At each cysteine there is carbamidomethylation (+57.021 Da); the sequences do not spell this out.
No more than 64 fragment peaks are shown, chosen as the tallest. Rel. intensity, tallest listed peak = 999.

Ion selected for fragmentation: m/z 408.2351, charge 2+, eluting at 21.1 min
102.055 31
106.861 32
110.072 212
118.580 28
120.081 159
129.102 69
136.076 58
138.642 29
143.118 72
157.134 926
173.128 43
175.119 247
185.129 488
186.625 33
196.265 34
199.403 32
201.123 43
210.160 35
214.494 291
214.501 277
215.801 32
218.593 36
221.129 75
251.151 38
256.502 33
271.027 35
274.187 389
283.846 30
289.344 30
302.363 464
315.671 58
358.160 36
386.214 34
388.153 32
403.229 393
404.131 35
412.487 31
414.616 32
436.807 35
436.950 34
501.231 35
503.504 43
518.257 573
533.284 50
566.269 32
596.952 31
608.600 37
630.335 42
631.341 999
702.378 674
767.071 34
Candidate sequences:
- LAIDEVR: very high
Mods: none
Molecular formula: C35H62N10O12
Precursor mass error: +1.0 ppm
Matched intensity: 63%
Cleavages seen: 6 of 6
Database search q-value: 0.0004
Observed mass: 814.456 Da
Identified fragments: 631.341 y5, 157.134 a2, 702.378 y6, 518.257 y4, 185.129 b2, 403.229 y3, 274.187 y2, 175.119 y1, 358.160 internal IDE, 501.231 y4-NH3, 102.055 immonium E

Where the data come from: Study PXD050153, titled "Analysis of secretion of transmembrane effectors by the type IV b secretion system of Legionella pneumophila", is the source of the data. The sample under study is from Legionella pneumophila. Digestion enzyme: trypsin. Note that the data were acquired on Q Exactive with HCD fragmentation.